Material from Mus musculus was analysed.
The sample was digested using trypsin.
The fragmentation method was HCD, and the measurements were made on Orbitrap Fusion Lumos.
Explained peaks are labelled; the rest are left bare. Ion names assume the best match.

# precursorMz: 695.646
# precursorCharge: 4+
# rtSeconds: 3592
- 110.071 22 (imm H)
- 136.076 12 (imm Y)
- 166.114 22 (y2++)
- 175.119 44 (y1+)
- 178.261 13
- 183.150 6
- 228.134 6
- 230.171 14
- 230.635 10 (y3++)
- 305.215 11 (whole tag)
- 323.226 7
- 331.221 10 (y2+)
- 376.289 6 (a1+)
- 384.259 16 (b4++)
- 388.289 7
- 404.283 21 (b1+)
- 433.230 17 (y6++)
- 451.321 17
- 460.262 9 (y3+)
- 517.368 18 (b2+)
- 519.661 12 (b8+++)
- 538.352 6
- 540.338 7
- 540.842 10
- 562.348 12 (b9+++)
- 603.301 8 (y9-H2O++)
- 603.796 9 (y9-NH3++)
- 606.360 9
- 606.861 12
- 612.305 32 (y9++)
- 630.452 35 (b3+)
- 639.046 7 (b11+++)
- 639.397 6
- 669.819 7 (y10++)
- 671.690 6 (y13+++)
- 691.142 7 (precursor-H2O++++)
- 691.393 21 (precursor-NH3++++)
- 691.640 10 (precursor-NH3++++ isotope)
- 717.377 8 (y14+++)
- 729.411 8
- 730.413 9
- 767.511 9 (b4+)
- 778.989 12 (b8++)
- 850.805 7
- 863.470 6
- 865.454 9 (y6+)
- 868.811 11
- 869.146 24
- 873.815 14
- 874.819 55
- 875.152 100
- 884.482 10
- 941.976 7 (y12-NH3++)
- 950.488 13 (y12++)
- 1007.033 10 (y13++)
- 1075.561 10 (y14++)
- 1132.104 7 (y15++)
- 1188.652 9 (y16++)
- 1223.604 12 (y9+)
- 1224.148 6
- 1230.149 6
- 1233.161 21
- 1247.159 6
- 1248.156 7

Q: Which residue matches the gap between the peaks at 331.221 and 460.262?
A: The difference is 129.041, which corresponds to glutamate (E), residue mass 129.043.

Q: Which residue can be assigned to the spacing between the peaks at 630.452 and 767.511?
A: A residue mass of 137.059, that of histidine (H), matches the observed gap of 137.059.

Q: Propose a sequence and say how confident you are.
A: [TMTpro]-VILHLK[TMTpro]EDQTEYLEERR
Reliability: 0.99